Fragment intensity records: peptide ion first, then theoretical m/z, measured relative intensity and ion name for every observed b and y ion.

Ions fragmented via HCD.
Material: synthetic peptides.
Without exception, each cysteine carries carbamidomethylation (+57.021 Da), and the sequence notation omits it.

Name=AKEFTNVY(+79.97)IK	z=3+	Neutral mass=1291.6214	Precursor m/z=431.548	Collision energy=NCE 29
|M/Z|I(rel) [%]|assignment|
|:-:|:-:|:-:|
|147.113|28|y1|
|200.139|6|b2|
|260.197|39|y2|
|289.153|3|b5^2+|
|301.651|4|y4^2+|
|329.182|5|b3|
|476.250|8|b4|
|503.227|100|y3|
|577.298|5|b5|
|602.295|45|y4|
|611.299|2|y9^2+|
|691.341|14|b6|
|716.338|14|y5|
|790.409|1|b7|
|817.386|1|y6|
END

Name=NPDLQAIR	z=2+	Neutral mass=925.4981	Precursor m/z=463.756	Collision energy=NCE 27
|M/Z|I(rel) [%]|assignment|
|:-:|:-:|:-:|
|175.119|28|y1|
|212.103|16|b2|
|288.203|14|y2|
|300.695|2|y5^2+|
|327.130|5|b3|
|359.240|43|y3|
|406.735|100|y7^2+|
|440.214|4|b4|
|487.299|32|y4|
|600.383|44|y5|
|639.310|1|b6|
|715.410|31|y6|
|812.462|5|y7|
END

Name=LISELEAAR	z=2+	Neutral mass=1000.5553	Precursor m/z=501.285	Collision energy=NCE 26
|M/Z|I(rel) [%]|assignment|
|:-:|:-:|:-:|
|175.119|1|y1|
|227.175|20|b2|
|246.156|2|y2|
|314.207|2|b3|
|317.193|3|y3|
|388.201|2|y7^2+|
|444.743|2|y8^2+|
|446.236|8|y4|
|559.320|11|y5|
|688.362|7|y6|
|775.394|100|y7|
|888.479|5|y8|
END

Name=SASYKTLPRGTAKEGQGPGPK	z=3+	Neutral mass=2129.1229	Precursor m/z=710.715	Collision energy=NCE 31
|M/Z|I(rel) [%]|assignment|
|:-:|:-:|:-:|
|159.076|18|b2|
|244.166|8|y2|
|246.108|18|b3|
|292.164|8|y6^2+|
|398.240|8|y4|
|455.261|5|y5|
|502.780|3|b9^2+|
|638.314|5|b6|
|640.341|8|y7|
|681.380|3|b13^2+|
|690.373|24|y14^2+|
|746.915|18|y15^2+|
|751.398|3|b7|
|769.384|5|y8|
|797.439|100|y16^2+|
|861.487|58|y17^2+|
|943.018|21|y18^2+|
|986.534|26|y19^2+|
END

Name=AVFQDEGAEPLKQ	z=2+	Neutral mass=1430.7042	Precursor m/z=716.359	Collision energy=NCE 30
|M/Z|I(rel) [%]|assignment|
|:-:|:-:|:-:|
|147.076|66|y1|
|171.113|37|b2|
|275.171|49|y2|
|318.181|13|b3|
|446.240|6|b4|
|485.308|100|y4|
|557.772|9|y10^2+|
|561.267|8|b5|
|614.351|8|y5|
|631.307|23|y11^2+|
|685.388|7|y6|
|690.309|7|b6|
|742.409|31|y7|
|818.368|6|b8|
|871.452|23|y8|
|947.411|8|b9|
|986.479|76|y9|
|1114.537|26|y10|
|1261.606|35|y11|
END